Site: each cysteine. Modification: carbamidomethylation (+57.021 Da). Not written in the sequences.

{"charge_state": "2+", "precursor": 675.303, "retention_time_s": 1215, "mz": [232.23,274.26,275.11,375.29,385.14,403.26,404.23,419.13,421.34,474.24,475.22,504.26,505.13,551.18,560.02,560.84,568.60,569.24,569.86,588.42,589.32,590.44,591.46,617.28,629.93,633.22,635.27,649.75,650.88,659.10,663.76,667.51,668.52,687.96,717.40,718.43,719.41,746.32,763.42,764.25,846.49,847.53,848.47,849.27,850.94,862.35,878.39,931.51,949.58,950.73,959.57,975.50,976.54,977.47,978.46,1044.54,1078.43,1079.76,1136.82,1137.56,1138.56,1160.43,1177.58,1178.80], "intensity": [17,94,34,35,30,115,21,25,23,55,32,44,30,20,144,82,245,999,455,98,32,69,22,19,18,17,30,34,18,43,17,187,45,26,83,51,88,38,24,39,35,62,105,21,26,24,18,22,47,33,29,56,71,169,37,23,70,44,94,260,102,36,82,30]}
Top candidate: TLCEEENAEVR
Conf.: 99%
Next best: none found
Modified residues: only the fixed ones; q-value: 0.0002
Fragment matches:
274.26	y_2 +VR
403.26	y_3 +E
474.24	y_4 +A
588.42	y_5 +N
717.40	y_6 +E
846.49	y_7 +E
975.50	y_8 +E
568.60	y_9++ +C
375.29	b_3 +TLC
504.26	b_4 +E
633.22	b_5 +E
848.47	a_7
404.23	y_3 isotope
589.32	y_5 isotope

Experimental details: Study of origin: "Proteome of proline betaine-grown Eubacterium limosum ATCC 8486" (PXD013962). Taxonomy: Eubacterium limosum. Experimental condition: strain: ATCC 8486; material: cells; medium: defined medium with 50 mM proline betaine; treatment: growth substrate proline betaine. Digestion of the proteins employed trypsin. Instrument | Orbitrap Fusion. Fragment masses are of low resolution, good to about 0.5 m/z.